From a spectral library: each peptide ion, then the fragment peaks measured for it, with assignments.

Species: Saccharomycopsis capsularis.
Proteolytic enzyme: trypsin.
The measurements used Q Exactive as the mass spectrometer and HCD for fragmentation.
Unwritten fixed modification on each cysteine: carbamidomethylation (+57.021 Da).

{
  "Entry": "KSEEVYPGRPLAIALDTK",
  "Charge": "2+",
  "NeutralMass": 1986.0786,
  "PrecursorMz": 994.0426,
  "peak_mz": [110.44, 110.45, 110.50, 110.51, 127.58, 129.10, 130.09, 147.11, 162.77, 173.13, 183.15, 201.12, 216.13, 219.09, 222.74, 230.15, 247.15, 248.16, 248.18, 249.12, 340.35, 345.18, 346.12, 348.20, 363.19, 411.19, 431.23, 449.24, 449.30, 476.27, 545.29, 547.31, 555.28, 573.29, 706.90, 708.37, 720.18, 720.89, 736.35, 756.40, 756.91, 772.39, 812.96, 870.47, 873.44, 886.98, 920.98, 930.01, 930.50, 985.03, 985.54, 1004.58, 1073.56, 1251.73, 1413.78, 1414.79, 1440.77, 1491.28, 1739.93, 1740.91],
  "I": [8, 10, 15, 14, 8, 58, 19, 26, 7, 13, 8, 14, 13, 7, 9, 12, 7, 100, 8, 9, 7, 9, 14, 10, 29, 8, 13, 7, 8, 19, 9, 30, 14, 25, 11, 10, 8, 8, 39, 17, 16, 58, 10, 58, 30, 10, 11, 16, 26, 23, 56, 15, 10, 46, 9, 27, 14, 9, 12, 19],
  "assignment": ["", "", "", "", "", "y1-H2O+", "y1-NH3+", "y1+", "", "", "", "", "b2+", "", "", "y2-H2O+", "", "y2+", "", "", "", "b3+", "internal SEE", "", "y3+", "", "", "", "", "y4+", "a5+", "y5+", "b5-H2O+", "b5+", "", "", "", "b13++", "b6+", "b14++", "", "", "b15++", "b16++", "", "", "b17++", "y17++", "y17++ isotope", "parent-H2O++", "parent-NH3++", "", "", "y12+", "", "y13+", "b13+", "", "b16+", ""]
}
ID confidence: firm